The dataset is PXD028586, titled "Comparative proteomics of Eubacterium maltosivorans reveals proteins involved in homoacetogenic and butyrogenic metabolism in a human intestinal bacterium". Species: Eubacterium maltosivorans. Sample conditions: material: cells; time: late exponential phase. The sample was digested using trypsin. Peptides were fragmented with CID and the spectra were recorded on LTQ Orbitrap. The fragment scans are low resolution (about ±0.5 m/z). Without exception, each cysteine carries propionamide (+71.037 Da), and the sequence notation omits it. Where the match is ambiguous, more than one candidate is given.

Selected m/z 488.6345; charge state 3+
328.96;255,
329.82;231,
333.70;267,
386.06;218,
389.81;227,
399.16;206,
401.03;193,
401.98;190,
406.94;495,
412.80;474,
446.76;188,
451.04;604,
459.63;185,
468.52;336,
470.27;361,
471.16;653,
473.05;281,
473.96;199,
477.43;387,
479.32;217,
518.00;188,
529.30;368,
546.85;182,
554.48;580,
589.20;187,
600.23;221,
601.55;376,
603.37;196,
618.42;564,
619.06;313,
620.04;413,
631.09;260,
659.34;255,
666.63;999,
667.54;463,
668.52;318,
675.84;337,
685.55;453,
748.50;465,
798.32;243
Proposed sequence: LDKTNIIHVIIGK
Confidence: very strong, 99%
Could also be: none in contention
PTMs: none
Elemental formula: C67H118N18O18
Precursor mass error: -3.7 ppm
Intensity explained: 44%
Protein match: Large ribosomal subunit protein uL1 (rplA, A0A4P9CC81)
Protein positions: 165-177
Taxon: Eubacterium maltosivorans
Observed mass: 1462.882 Da
Order taken from the database: T4-N5
Peaks accounted for:
m/z 333.70: y6 2+
m/z 412.80: y11 3+
m/z 446.76: y8 2+
m/z 468.52: b8 2+
m/z 518.00: b9 2+
m/z 529.30: y5
m/z 554.48: y10 2+
m/z 618.42: y11 2+
m/z 631.09: b11 2+
m/z 659.34: b12 2+
m/z 666.63: y6
m/z 667.54: y6 13C
m/z 675.84: y12 2+
m/z 685.55: b6
m/z 798.32: b7